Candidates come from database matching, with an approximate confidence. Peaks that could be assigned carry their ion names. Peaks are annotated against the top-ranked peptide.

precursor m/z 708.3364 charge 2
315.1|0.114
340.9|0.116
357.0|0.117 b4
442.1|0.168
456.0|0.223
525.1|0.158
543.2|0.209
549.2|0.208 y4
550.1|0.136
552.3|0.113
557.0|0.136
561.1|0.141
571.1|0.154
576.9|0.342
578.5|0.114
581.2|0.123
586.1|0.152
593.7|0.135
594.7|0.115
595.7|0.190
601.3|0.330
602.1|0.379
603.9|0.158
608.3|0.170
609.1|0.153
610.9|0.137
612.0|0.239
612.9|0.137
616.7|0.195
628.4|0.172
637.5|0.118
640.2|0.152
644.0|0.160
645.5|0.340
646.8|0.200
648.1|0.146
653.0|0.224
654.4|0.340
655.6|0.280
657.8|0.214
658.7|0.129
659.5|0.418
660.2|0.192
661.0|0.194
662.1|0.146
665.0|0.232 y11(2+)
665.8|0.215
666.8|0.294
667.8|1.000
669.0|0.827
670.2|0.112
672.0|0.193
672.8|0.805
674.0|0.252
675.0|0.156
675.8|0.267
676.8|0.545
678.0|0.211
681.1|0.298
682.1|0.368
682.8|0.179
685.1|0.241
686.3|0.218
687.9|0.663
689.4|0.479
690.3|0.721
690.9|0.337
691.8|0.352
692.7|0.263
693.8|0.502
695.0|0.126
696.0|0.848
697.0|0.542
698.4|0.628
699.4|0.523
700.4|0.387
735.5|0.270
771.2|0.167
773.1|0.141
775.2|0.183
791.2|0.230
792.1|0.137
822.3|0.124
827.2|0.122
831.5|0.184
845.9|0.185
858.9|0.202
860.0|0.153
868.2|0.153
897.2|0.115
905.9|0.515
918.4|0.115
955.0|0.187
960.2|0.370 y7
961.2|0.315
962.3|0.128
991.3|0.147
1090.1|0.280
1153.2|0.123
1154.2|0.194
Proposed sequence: SPGDVTYFIC[Carbamidomethyl]TR, probability 0.45

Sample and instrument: The protein sample was treated with trypsin for digestion. Precursors were fragmented using CID. The fragment scans are low resolution (about ±0.5 m/z).